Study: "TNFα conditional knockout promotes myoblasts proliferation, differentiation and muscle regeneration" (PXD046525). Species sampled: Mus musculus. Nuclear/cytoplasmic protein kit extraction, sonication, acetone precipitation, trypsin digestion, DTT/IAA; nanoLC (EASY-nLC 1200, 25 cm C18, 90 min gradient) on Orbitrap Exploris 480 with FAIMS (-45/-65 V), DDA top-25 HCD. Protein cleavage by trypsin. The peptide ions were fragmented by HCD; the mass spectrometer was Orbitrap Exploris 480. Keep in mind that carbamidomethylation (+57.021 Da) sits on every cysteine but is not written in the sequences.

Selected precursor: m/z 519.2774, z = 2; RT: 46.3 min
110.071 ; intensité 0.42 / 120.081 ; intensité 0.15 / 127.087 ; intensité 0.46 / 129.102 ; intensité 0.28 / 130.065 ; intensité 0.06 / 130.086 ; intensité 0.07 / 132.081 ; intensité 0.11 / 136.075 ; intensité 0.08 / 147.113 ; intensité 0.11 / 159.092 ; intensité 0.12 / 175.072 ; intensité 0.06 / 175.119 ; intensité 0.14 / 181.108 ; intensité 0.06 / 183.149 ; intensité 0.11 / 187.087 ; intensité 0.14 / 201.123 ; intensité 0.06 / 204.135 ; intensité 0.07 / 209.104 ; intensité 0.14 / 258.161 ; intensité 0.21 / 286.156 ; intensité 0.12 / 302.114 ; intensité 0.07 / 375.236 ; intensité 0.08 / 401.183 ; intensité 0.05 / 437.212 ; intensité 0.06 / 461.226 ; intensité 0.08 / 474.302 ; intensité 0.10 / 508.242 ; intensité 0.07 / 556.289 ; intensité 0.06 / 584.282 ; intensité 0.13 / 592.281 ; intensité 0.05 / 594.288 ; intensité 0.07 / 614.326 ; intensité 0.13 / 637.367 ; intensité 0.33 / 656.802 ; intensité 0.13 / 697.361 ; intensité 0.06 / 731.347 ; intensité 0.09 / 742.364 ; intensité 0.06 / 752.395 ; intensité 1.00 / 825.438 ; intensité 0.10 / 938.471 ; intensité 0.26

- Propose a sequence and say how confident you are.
  VWDYVTVR
ID confidence: secure, 99%

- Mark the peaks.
  136.08 immonium Y, 159.09 immonium W, 175.12 y1, 201.12 VT internal, 258.16 a2, 286.16 b2, 302.11 WD internal, 375.24 y3, 401.18 b3, 461.23 y7-NH3++, 474.30 y4, 637.37 y5, 752.40 y6, 938.47 y7